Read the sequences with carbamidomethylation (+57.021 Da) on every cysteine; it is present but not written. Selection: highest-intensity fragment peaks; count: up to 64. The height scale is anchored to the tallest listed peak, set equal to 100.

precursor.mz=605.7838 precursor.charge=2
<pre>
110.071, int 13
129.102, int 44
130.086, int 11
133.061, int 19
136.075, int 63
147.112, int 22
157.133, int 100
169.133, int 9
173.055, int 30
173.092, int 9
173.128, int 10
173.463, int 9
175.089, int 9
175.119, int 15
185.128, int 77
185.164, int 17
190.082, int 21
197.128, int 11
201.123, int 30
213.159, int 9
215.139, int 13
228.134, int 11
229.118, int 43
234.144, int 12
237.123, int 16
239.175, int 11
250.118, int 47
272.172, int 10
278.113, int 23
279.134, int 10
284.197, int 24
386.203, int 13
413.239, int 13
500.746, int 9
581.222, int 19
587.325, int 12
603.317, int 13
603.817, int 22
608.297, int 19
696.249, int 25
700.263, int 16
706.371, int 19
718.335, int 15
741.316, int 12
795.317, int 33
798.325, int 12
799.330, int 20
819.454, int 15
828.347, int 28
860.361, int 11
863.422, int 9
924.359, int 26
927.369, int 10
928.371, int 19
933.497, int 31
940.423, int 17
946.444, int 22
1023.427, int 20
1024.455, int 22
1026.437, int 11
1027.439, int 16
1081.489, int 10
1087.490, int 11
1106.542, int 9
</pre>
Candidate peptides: {"YTDLTDTEPR": 0.80, "none of these": 0.20}
Precursor neutral mass: 1209.553 Da
Fragment annotation: 136.075 immonium Y; 946.444 y8; 237.123 a2; 175.119 y1; 718.335 y6; 272.172 y2
Probable second peptide in the scan: ALVEVDGDM[Oxidation]DK (2+, m/z 604.28): 147.112 y1; 185.128 b2; 284.197 b3; 413.239 b4; 581.222 y5; 696.249 y6; 795.317 y7; 924.359 y8; 1023.427 y9

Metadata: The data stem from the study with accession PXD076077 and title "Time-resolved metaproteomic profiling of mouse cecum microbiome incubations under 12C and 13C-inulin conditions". The proteins were cleaved with trypsin. Which instrument and fragmentation? Orbitrap Fusion and HCD.